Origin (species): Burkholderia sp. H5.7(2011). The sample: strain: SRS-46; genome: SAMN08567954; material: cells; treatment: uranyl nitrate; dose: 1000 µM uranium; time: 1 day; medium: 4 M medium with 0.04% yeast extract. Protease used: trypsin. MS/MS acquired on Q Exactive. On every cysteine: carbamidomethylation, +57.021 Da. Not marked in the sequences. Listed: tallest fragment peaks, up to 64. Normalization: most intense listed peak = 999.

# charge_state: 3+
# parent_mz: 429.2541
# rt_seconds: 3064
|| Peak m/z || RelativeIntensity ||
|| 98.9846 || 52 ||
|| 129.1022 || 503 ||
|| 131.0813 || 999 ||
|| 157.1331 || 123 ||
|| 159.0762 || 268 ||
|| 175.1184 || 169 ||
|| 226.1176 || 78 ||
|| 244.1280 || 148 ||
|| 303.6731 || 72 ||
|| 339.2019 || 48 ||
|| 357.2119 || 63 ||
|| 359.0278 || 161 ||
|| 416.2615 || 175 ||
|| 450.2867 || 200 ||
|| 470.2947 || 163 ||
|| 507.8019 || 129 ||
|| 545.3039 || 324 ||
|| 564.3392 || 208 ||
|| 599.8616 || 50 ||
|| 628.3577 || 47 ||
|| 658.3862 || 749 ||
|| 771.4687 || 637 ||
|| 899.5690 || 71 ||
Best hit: SALDKLLEQIR
ID confidence: 0.99
Elemental formula: C56H100N16O18
Calculated monoisotopic mass: 1284.7402 Da
Mass error: +0.2 ppm
Explained intensity: 81%
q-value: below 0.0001
Annotation: 131.0813 a2, 159.0762 b2, 175.1184 y1, 244.1280 internal DK, 357.2119 internal LDK, 416.2615 y3, 450.2867 y7 2+, 470.2947 internal LDKL, 507.8019 y8 2+, 545.3039 y4, 564.3392 y9 2+, 599.8616 y10 2+, 628.3577 b6, 658.3862 y5, 771.4687 y6, 899.5690 y7